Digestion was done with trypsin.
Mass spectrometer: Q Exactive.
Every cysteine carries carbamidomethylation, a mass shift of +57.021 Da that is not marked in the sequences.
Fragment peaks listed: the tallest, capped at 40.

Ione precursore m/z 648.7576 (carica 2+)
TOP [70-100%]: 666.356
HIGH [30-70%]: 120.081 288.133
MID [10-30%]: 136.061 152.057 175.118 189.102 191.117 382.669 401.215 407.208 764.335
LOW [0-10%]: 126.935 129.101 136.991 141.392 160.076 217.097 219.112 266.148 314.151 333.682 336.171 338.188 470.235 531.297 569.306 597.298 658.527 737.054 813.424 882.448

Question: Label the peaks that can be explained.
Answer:
mz,ion
175.12,y_1 +R
401.22,y_3 +PE
764.34,y_6 +PVS[Phospho]
382.67,y_6 2+
219.11,b_2 +AF
470.24,y_4-H3PO4
569.31,y_5-H3PO4
666.36,y_6-H3PO4
333.68,y_6-H3PO4 2+
813.42,y_7-H3PO4
288.13,b_3-H3PO4
191.12,a_2
120.08,Imm-F

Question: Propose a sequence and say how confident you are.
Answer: AFS[Phospho]FPVS[Phospho]PER
Est. probability: 99%

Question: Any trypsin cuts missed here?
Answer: None.

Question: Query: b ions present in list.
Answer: b2.

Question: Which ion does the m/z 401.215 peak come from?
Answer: Peak m/z 401.215 -> y_3: the last 3 residues (PER), charge 1+.

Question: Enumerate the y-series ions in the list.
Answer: y1, y3 and y6.